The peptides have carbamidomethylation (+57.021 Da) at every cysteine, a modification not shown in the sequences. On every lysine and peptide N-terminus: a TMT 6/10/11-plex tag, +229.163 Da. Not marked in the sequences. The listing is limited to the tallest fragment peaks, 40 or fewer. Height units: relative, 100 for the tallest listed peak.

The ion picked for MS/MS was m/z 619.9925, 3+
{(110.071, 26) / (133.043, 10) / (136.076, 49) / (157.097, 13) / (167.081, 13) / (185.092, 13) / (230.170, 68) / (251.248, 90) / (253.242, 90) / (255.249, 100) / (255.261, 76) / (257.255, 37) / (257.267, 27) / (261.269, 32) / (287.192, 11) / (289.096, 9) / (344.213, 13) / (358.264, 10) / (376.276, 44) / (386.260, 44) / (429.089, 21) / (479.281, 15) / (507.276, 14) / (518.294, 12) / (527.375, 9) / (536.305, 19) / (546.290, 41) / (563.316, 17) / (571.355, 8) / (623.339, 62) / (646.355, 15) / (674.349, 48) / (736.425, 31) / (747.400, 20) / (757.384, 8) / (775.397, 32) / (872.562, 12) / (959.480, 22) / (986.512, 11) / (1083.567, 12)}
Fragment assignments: y1 = 376.276 | y2 = 536.305 | y3 = 623.339 | y4 = 736.425 | y6 = 986.512 | y7 = 1083.567 | b1 = 287.192 | b2 = 386.260 | b3 = 546.290 | b4 = 674.349 | b5 = 775.397 | b7 = 959.480 | b5-H2O = 757.384 | a2 = 358.264 | a3 = 518.294 | a4 = 646.355 | a5 = 747.400 | imm. C(cam) = 133.043 | imm. Y = 136.076 | intact tag = 230.170
Leading candidate: GVCQTPSYLSCK
Probability correct: 99%
Competing matches: none in contention
Modified residues: only the fixed ones
Elemental formula: C74[13C]8H134N18[15N]2O24S2
Calculated mass: 1856.9530 Da
Mass error: +1.4 ppm
Intensity explained: 47%
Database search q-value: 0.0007
Order not fixed by the main ion series: none

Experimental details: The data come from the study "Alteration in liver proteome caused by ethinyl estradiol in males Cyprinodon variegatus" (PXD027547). Species sampled: Cyprinodon variegatus. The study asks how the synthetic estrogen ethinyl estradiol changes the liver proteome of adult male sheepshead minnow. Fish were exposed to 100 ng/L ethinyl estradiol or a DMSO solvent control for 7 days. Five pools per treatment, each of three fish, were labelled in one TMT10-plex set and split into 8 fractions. Sample details: run type: fraction series; material: liver; sex: male; TMT mix: 5 ethinyl estradiol 100 ng/L pools and 5 solvent control (DMSO) pools; time: 7 days exposure. The peptides result from digestion with trypsin. Instrument of acquisition: LTQ Orbitrap Elite.